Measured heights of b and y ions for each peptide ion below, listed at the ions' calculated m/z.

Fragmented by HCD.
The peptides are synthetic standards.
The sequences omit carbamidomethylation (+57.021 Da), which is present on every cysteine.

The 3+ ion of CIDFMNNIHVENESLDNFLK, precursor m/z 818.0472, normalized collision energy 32
1. 147.113 (20) "y1"
2. 260.197 (25) "y2"
3. 274.122 (51) "b2"
4. 389.149 (68) "b3"
5. 407.265 (12) "y3"
6. 521.308 (30) "y4"
7. 536.217 (5) "b4"
8. 573.247 (3) "b9^2"
9. 636.335 (16) "y5"
10. 722.857 (36) "y12^2"
11. 749.419 (5) "y6"
12. 779.399 (4) "y13^2"
13. 836.451 (27) "y7"
14. 893.442 (27) "y15^2"
15. 958.962 (30) "y16^2"
16. 965.494 (8) "y8"
17. 1032.496 (32) "y17^2"
18. 1079.537 (23) "y9"
19. 1090.010 (100) "y18^2"
20. 1146.552 (8) "y19^2"
21. 1208.579 (51) "y10"
22. 1307.648 (39) "y11"
23. 1444.707 (49) "y12"
24. 1557.791 (3) "y13"

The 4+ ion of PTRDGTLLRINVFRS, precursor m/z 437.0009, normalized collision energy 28
1. 235.622 (5) "b4^2"
2. 314.656 (3) "b6^2"
3. 409.219 (4) "y3"
4. 446.262 (3) "y7^2"
5. 502.804 (21) "y8^2"
6. 508.288 (1) "y4"
7. 516.299 (7) "y13^3"
8. 549.981 (100) "y14^3"
9. 559.346 (15) "y9^2"
10. 609.870 (1) "y10^2"
11. 619.354 (3) "b11^2"
12. 628.305 (3) "b6"
13. 638.380 (4) "y11^2"
14. 695.894 (1) "y12^2"

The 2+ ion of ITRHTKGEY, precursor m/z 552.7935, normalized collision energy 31
1. 182.081 (21) "y1"
2. 215.139 (3) "b2"
3. 368.145 (5) "y3"
4. 369.224 (36) "b6^2"
5. 371.240 (8) "b3"
6. 397.735 (15) "b7^2"
7. 445.728 (4) "y7^2"
8. 462.257 (100) "b8^2"
9. 496.240 (31) "y4"
10. 508.299 (10) "b4"
11. 597.288 (6) "y5"
12. 609.347 (11) "b5"
13. 734.347 (6) "y6"
14. 737.442 (36) "b6"
15. 794.463 (7) "b7"
16. 890.448 (6) "y7"
17. 923.506 (3) "b8"
18. 991.496 (6) "y8"

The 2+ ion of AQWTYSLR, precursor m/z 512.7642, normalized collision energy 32
1. 175.119 (6) "y1"
2. 200.103 (32) "b2"
3. 288.203 (2) "y2"
4. 375.235 (8) "y3"
5. 386.182 (2) "b3"
6. 538.298 (17) "y4"
7. 639.346 (35) "y5"
8. 825.425 (100) "y6"

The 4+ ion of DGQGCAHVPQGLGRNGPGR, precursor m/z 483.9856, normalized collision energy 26
1. 173.056 (7) "b2"
2. 301.114 (4) "b3"
3. 370.204 (12) "y11^3"
4. 442.246 (12) "y9^2"
5. 448.913 (4) "y13^3"
6. 472.592 (9) "y14^3"
7. 506.276 (4) "y10^2"
8. 525.936 (9) "y15^3"
9. 544.943 (100) "y16^3"
10. 554.802 (47) "y11^2"
11. 587.629 (8) "y17^3"
12. 604.336 (6) "y12^2"
13. 606.636 (3) "y18^3"
14. 672.866 (5) "y13^2"
15. 708.384 (3) "y14^2"

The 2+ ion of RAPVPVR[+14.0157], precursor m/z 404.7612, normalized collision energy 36
1. 189.135 (100) "y1"
2. 228.146 (7) "b2"
3. 261.163 (3) "b5^2"
4. 385.256 (21) "y3"
5. 424.267 (37) "b4"
6. 484.324 (3) "y4"
7. 521.319 (1) "b5"
8. 581.377 (35) "y5"
9. 620.388 (9) "b6"
10. 652.414 (13) "y6"

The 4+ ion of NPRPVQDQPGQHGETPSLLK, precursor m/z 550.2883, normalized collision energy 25
1. 147.113 (2) "y1"
2. 282.666 (2) "b5^2"
3. 346.696 (7) "b6^2"
4. 368.204 (4) "b3"
5. 404.209 (8) "b7^2"
6. 421.895 (13) "y12^3"
7. 468.238 (9) "b8^2"
8. 491.272 (1) "y9^2"
9. 545.609 (2) "y15^3"
10. 557.366 (1) "y5"
11. 564.325 (8) "b5"
12. 583.812 (4) "y11^2"
13. 610.983 (2) "y17^3"
14. 632.338 (100) "y12^2"
15. 658.413 (1) "y6"
16. 663.017 (5) "y18^3"
17. 692.384 (5) "b6"
18. 695.368 (14) "y19^3"
19. 696.367 (6) "y13^2"
20. 753.881 (19) "y14^2"
21. 807.411 (5) "b7"
22. 817.910 (2) "y15^2"
23. 844.477 (2) "y8"
24. 935.469 (3) "b8"
25. 981.536 (1) "y9"

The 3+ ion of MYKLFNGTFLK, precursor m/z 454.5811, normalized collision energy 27
1. 147.113 (36) "y1"
2. 260.197 (13) "y2"
3. 295.111 (6) "b2"
4. 407.265 (19) "y3"
5. 508.313 (11) "y4"
6. 534.316 (52) "y9^2"
7. 536.290 (4) "b4"
8. 565.334 (37) "y5"
9. 615.848 (100) "y10^2"
10. 679.377 (25) "y6"
11. 683.359 (4) "b5"
12. 826.446 (34) "y7"
13. 939.530 (71) "y8"

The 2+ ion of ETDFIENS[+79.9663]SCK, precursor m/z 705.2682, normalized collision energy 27
1. 147.113 (11) "y1"
2. 231.098 (18) "b2"
3. 307.143 (14) "y2"
4. 346.124 (39) "b3"
5. 493.193 (23) "b4"
6. 561.174 (10) "y4"
7. 675.217 (34) "y5"
8. 804.259 (100) "y6"
9. 917.343 (87) "y7"
10. 1064.412 (32) "y8"
11. 1179.439 (42) "y9"

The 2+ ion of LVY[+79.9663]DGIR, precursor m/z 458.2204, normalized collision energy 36
1. 175.119 (33) "y1"
2. 213.160 (9) "b2"
3. 288.203 (6) "y2"
4. 345.224 (83) "y3"
5. 401.678 (6) "y6^2"
6. 460.251 (20) "y4"
7. 703.281 (100) "y5"
8. 802.349 (50) "y6"

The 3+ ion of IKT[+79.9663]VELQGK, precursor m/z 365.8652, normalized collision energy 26
1. 147.113 (43) "y1"
2. 204.134 (96) "y2"
3. 223.142 (9) "y4^2"
4. 242.186 (41) "b2"
5. 326.159 (8) "b5^2"
6. 332.193 (65) "y3"
7. 423.200 (8) "b3"
8. 445.277 (83) "y4"
9. 491.752 (100) "y8^2"
10. 574.320 (36) "y5"
11. 651.311 (14) "b5"
12. 673.388 (36) "y6"